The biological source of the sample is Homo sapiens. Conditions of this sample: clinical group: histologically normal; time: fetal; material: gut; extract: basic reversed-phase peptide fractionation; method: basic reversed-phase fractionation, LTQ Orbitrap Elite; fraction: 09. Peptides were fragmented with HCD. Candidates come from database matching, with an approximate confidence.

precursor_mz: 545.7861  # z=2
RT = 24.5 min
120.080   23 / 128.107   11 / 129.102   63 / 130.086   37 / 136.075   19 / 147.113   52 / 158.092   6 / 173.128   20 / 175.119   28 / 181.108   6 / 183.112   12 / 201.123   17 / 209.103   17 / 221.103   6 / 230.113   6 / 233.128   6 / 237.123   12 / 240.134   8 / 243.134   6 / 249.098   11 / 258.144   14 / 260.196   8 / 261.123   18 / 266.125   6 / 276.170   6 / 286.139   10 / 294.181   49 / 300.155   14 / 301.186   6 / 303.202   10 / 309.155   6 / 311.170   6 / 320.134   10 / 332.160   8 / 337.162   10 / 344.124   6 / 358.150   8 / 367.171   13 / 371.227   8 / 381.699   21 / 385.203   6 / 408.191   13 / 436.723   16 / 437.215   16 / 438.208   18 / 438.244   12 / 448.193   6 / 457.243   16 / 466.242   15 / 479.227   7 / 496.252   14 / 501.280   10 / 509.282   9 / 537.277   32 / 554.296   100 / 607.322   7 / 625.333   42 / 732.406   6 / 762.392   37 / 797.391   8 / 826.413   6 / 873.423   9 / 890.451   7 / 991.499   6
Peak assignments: {"y1 +K": 147.113, "y2 +F": 294.181, "y3 +Y": 457.243, "y4 +P": 554.296, "y5 +A": 625.333, "y6 +H": 762.392, "y6²⁺": 381.699, "y7 +Q": 890.451, "y8 +T": 991.499, "y8²⁺": 496.252, "b2 +VT": 201.123, "b4 +QH": 466.242, "b5 +A": 537.277, "b7 +PY": 797.391, "y1-H2O": 129.102, "y1-NH3": 130.086, "y2-H2O": 276.170, "y7-NH3": 873.423, "y7-NH3²⁺": 437.215, "b2-H2O": 183.112, "b3-H2O": 311.170, "b6-NH3²⁺": 309.155, "a2": 173.128, "a3": 301.186, "a4": 438.244, "a5": 509.282, "internal-HA-CO": 181.108, "internal-HA": 209.103, "internal-TQ": 230.113, "internal-PY-CO": 233.128, "internal-PY": 261.123, "internal-QH": 266.125, "internal-APY": 332.160, "internal-QHA": 337.162, "internal-TQH": 367.171, "internal-PYF": 408.191, "internal-TQHA": 438.208, "internal-APYF": 479.227, "immonium F": 120.080, "immonium Y": 136.075}
Suggested sequence: VTQHAPYFK (prob. 0.99)
Modified residues: none | Formula: C52H75N13O13 | Monoisotopic mass: 1089.5607 Da | Mass error: -2.8 ppm | Matched intensity: 77% | Cleavages seen: 8 of 8 | Protein: Thioredoxin-dependent peroxide reductase, mitochondrial (PRDX3, P30048) | Observed mass: 1089.558 Da